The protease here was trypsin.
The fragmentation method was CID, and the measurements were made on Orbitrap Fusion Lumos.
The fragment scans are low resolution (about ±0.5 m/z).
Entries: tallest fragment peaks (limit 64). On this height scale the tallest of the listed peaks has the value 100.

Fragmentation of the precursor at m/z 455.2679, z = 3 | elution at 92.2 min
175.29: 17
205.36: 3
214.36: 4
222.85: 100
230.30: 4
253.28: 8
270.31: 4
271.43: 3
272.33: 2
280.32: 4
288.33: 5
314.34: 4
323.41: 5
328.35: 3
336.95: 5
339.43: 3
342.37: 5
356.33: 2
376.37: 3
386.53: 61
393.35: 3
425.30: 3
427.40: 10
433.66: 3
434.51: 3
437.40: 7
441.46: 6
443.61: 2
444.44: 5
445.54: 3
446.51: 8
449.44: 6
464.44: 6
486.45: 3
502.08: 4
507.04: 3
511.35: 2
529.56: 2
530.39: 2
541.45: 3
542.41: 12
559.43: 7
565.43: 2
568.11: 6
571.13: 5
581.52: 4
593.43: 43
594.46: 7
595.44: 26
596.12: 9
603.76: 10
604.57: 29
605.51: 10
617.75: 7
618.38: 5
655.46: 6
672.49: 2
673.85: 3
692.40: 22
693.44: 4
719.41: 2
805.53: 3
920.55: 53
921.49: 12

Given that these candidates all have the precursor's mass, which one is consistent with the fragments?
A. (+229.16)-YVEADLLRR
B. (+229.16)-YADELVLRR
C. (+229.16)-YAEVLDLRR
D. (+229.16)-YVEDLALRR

It's C: (+229.16)-YAEVLDLRR.

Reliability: 0.99
Peaks accounted for:
ion	m/z
y1+	175.29
y3++	222.85
y4++	280.32
y5++	336.95
y6++	386.53
b1+	393.35
y3-NH3+	427.40
y3+	444.44
b2-H2O+	446.51
b2+	464.44
y8++	486.45
y4-NH3+	542.41
y4+	559.43
a3+	565.43
b3+	593.43
b3+ isotope	594.46
b8++	595.44
y5+	672.49
b4+	692.40
b4+ isotope	693.44
b5+	805.53
b6+	920.55
b6+ isotope	921.49